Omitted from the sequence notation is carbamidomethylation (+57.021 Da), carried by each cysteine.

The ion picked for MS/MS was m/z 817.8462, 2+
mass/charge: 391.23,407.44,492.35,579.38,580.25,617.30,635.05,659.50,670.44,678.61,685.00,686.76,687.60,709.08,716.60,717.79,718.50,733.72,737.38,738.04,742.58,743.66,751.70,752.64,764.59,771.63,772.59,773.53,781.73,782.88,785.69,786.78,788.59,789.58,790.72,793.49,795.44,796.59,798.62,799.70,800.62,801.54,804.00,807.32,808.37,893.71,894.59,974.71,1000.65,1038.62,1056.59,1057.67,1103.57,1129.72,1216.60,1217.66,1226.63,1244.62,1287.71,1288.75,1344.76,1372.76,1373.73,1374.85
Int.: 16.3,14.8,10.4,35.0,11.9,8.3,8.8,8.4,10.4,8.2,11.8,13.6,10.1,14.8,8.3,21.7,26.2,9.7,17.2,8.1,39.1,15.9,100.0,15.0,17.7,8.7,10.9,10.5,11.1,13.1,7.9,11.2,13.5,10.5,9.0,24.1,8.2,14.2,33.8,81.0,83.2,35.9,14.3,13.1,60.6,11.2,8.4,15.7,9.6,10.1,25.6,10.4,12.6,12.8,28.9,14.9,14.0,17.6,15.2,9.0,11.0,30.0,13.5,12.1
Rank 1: SLM(ox)ASEEEYSTKED
Posterior probability: 0.99
PTMs: oxidation on M3; Calculated monoisotopic mass: 1633.6665 Da; Precursor error: +6.9 ppm; Bond coverage: 11 of 13; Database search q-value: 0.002; Order not fixed by the main ion series: S1-M3
Ion assignments:
m/z 391.23: y3
m/z 492.35: y4
m/z 579.38: y5
m/z 580.25: y5 M+1
m/z 742.58: y6
m/z 743.66: y6 M+1
m/z 751.70: b13(2+)
m/z 764.59: b7
m/z 808.37: parent-18(2+)
m/z 1000.65: y8
m/z 1038.62: b9-18
m/z 1056.59: b9
m/z 1057.67: b9 M+1
m/z 1129.72: y9
m/z 1216.60: y10
m/z 1217.66: y10 M+1
m/z 1226.63: b11-18
m/z 1244.62: b11
m/z 1287.71: y11
m/z 1288.75: y11 M+1
m/z 1344.76: a12
m/z 1372.76: b12
m/z 1373.73: b12 M+1

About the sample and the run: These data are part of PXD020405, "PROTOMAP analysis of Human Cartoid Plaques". Organism of origin: Homo sapiens. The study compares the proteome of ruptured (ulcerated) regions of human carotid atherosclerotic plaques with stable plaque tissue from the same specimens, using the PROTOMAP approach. Sample conditions: material: carotid atherosclerotic plaque tissue; clinical group: carotid atherosclerosis; method: SDS-PAGE in-gel tryptic digest, label-free LC-MS/MS; fraction: gel band 14. The proteins were cleaved with trypsin. Method used for fragmentation: CID. MS2 resolution: low (0.5 m/z tolerance).